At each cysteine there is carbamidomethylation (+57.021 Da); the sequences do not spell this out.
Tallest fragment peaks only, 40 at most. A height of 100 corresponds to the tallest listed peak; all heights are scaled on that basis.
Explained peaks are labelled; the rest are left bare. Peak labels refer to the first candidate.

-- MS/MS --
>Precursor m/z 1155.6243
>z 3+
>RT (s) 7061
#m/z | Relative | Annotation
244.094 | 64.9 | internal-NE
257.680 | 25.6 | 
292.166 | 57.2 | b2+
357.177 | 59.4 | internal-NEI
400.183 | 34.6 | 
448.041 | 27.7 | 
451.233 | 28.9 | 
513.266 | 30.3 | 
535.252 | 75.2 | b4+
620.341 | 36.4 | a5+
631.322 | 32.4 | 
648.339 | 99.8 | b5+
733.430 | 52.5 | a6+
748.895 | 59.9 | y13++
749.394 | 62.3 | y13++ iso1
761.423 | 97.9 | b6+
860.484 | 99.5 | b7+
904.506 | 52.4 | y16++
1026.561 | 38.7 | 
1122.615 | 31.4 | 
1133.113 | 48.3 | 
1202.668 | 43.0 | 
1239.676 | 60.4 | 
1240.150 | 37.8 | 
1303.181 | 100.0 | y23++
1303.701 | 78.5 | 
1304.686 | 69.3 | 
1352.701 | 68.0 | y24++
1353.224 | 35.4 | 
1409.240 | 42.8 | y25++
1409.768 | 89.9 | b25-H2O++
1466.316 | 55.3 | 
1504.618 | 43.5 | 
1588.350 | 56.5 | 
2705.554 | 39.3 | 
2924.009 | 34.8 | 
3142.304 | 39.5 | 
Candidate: YKNEILVQNVNVQDVVIPASETRPEQVVQR (60%) or something unlisted (40%)

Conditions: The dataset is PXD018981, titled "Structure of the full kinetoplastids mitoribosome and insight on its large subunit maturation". The study's record names Leishmania tarentolae and Trypanosoma cruzi cruzi. Proteolysis was carried out with trypsin. Data were collected on Q Exactive.